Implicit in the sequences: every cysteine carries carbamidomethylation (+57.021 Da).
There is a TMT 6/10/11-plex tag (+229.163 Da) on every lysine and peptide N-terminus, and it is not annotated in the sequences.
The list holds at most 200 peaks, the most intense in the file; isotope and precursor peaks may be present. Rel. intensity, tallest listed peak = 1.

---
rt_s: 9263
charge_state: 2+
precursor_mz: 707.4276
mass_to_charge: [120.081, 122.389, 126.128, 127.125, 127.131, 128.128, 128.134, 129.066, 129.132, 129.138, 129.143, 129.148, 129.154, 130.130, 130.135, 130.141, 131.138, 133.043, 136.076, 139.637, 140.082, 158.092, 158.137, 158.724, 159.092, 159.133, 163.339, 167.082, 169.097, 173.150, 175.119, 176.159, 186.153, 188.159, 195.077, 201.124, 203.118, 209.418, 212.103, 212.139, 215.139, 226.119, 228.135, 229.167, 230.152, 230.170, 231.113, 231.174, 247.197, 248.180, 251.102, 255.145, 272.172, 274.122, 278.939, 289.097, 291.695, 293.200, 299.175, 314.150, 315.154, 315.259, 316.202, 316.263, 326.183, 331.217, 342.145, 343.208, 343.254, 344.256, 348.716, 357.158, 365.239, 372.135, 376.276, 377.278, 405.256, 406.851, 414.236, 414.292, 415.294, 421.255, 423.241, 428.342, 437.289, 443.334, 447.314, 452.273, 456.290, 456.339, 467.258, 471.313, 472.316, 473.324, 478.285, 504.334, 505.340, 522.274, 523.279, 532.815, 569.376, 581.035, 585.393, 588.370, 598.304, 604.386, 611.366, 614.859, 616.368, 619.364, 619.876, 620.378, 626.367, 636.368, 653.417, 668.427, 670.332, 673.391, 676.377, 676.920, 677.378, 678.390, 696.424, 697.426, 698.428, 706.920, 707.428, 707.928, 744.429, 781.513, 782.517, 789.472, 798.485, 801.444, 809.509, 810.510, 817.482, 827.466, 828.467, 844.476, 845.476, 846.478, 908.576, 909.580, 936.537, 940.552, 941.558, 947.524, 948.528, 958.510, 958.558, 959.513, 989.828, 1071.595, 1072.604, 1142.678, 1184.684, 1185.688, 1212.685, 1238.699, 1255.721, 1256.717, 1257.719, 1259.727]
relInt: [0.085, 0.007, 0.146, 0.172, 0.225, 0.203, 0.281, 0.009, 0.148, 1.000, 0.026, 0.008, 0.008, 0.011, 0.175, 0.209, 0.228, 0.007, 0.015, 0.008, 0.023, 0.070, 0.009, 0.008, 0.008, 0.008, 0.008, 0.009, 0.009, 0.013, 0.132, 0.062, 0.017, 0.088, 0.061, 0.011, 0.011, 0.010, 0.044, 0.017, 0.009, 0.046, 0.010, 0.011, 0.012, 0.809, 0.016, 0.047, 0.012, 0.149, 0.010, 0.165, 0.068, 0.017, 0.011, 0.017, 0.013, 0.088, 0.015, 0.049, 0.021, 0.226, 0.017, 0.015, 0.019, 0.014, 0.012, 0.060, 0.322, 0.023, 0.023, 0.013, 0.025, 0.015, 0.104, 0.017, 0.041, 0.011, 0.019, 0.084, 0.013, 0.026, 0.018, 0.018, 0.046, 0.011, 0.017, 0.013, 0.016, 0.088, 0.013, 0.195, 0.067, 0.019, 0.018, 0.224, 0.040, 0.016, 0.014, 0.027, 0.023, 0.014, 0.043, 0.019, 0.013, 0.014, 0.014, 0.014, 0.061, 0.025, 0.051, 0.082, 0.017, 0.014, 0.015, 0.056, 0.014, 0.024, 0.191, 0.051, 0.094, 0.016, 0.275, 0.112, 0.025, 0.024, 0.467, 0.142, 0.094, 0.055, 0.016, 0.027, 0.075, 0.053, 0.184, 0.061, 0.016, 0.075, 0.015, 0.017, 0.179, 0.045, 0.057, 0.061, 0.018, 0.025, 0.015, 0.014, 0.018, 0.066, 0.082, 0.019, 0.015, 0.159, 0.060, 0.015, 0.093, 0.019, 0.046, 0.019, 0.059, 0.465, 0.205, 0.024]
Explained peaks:
175.119 y1 +R
272.172 y2 +P
343.208 y3 +A
456.290 y4 +I
569.376 y5 +L
798.485 y8 +GAT
958.510 y9 +C
1071.595 y10 +L
343.254 b1 +L
456.339 b2 +L
616.368 b3 +C
673.391 b4 +G
744.429 b5 +A
845.476 b6 +T
958.558 b7 +L
1142.678 b9 +IA
158.092 y1-NH3
255.145 y2-NH3
326.183 y3-NH3
827.466 b6-H2O
940.552 b7-H2O
315.259 a1
428.342 a2
588.370 a3
817.482 a6
707.428 precursor(2+)
289.097 int CGA
133.043 imm(C(cam))
230.170 intact tag
126.128 reporter
127.125 reporter
127.131 reporter
128.128 reporter
128.134 reporter
129.132 reporter
129.138 reporter
129.143 reporter
130.130 reporter
130.135 reporter
130.141 reporter
131.138 reporter
231.174 intact tag M+1
316.263 a1 M+1
344.256 b1 M+1
707.928 precursor(2+) M+1
828.467 b6-H2O M+1
846.478 b6 M+1
941.558 b7-H2O M+1
959.513 y9 M+1
1072.604 y10 M+1
Peptide candidates:
1. LLCGATLIAPR [0.99]
Mods: only the fixed ones
Chemical formula: C60[13C]4H113N16[15N]O16S
Calculated mass: 1412.8376 Da
Backbone bonds with an ion: 10 of 10
From protein: Kallikrein-11 (KLK11, Q9UBX7)
Species: Homo sapiens
Precursor neutral mass: 1412.841 Da

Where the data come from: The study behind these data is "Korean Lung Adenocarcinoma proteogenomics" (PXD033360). The sample was obtained from Homo sapiens. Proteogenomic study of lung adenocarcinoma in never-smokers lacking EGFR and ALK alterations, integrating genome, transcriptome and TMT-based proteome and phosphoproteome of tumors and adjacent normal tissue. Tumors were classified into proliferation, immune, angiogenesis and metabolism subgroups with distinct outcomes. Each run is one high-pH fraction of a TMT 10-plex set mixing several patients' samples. The sample: material: lung tissue; clinical group: never-smoker lung adenocarcinoma without EGFR or ALK alteration; extract: tryptic peptides, high-pH reversed-phase fraction, global proteome; fraction: 2. The proteins were cleaved with trypsin. The fragmentation method was HCD, and the measurements were made on Q Exactive.